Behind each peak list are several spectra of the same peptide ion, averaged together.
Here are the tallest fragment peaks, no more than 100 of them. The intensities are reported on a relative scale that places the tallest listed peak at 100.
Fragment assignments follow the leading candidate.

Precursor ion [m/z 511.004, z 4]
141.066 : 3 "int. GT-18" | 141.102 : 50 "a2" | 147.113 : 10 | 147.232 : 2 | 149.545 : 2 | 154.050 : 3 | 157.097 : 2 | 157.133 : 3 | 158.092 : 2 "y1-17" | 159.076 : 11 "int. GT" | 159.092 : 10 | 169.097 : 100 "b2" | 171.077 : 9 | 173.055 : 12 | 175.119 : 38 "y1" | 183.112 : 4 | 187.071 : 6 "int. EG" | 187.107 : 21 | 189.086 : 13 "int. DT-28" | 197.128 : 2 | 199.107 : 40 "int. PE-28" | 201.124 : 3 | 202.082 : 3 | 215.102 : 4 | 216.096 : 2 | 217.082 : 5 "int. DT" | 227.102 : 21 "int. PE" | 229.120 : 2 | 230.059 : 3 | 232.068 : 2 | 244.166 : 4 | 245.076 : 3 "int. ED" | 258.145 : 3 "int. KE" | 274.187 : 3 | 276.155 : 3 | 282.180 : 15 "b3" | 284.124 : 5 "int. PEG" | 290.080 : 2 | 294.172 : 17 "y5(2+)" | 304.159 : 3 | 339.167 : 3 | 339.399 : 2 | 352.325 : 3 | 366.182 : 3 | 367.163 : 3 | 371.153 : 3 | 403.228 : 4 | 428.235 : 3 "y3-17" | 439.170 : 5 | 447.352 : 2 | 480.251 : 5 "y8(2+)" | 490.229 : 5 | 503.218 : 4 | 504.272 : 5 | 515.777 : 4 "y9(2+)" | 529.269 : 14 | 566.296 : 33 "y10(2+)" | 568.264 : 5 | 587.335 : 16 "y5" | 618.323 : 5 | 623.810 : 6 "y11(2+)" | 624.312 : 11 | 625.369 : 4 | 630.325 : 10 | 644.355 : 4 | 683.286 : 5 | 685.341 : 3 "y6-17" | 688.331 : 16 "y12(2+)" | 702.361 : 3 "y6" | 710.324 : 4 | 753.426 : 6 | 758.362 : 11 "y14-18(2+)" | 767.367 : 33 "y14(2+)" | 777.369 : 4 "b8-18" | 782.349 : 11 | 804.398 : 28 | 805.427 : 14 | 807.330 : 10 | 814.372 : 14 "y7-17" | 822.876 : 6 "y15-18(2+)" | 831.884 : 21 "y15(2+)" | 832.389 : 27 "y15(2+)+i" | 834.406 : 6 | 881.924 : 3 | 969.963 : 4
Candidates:
* PALPEGTEDTAKEDAANRR (prob. 0.99)
PTMs: none; Elemental formula: C83H137N27O33; Explained intensity: 64%; Protein match: Gelsolin (Gsn, P13020); Protein's organism: Mus musculus; Residues the ladder does not order: P1-A2, G6-T7, K12-E13, A15-R18

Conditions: Sample origin: Mus musculus. The experiment used HCD for fragmentation.